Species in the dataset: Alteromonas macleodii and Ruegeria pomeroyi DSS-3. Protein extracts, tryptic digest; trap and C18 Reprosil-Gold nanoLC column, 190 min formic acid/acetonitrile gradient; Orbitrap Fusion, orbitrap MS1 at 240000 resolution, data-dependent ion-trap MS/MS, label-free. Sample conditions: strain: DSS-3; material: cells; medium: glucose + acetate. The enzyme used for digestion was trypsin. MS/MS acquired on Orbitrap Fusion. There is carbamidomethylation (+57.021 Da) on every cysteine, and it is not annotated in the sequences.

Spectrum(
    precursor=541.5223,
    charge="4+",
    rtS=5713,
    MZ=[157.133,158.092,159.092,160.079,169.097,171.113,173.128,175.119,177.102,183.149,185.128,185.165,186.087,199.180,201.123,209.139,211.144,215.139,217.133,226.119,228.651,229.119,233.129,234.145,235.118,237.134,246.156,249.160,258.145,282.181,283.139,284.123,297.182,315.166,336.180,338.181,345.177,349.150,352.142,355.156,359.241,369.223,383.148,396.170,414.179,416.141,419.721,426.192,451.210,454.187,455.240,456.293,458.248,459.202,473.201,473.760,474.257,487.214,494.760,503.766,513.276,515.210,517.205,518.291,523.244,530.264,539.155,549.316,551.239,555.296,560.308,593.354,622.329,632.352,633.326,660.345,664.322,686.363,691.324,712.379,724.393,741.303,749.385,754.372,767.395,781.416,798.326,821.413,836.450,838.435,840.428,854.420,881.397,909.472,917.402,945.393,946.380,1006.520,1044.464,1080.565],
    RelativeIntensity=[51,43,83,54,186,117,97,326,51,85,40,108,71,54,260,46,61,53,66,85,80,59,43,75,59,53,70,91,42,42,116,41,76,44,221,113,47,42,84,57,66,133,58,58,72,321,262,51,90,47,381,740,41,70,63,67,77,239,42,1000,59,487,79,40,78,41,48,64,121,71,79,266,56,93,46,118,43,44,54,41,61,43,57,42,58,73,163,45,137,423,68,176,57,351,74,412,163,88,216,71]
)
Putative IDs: {"M(+15.99)MHVPEGFVIPAGGMHPLAR": 0.50, "MM(+15.99)HVPEGFVIPAGGMHPLAR": 0.45}
Same sequence; the site is what is uncertain.
Protein match: Copper-binding protein (SPO0976, Q5LUS7)
Taxon: Ruegeria pomeroyi
Neutral mass: 2162.060 Da
Identified fragments, taking the likeliest candidate:
ion	m/z
int(LA-CO)	157.133
y1-NH3	158.092
int(PA)	169.097
y1	175.119
int(IP-CO)	183.149
int(LA)	185.128
int(AGG)	186.087
int(HV-CO)	209.139
int(IP)	211.144
int(PAG)	226.119
y4^2+	228.651
int(HP)	235.118
int(HV)	237.134
y2	246.156
int(IPA)	282.181
int(PAGG)	283.139
int(PEG)	284.123
y5^2+	297.182
y10^3+	336.180
b3-CH4SO	352.142
y3	359.241
int(GGMH)	383.148
int(PAGGM)	414.179
b3	416.141
y8^2+	419.721
b4-CH4SO	451.210
y9^2+	455.240
y4	456.293
b8^2+	473.201
a4	487.214
y10^2+	503.766
b4	515.210
int(PEGFV)	530.264
int(PAGGMH)	551.239
y11^2+	560.308
y5	593.354
y6	724.393
b6	741.303
y7	781.416
b7	798.326
y8-NH3	821.413
y8	838.435
b8-CH4SO	881.397
y9	909.472
a8	917.402
b8	945.393
y10	1006.520
b9	1044.464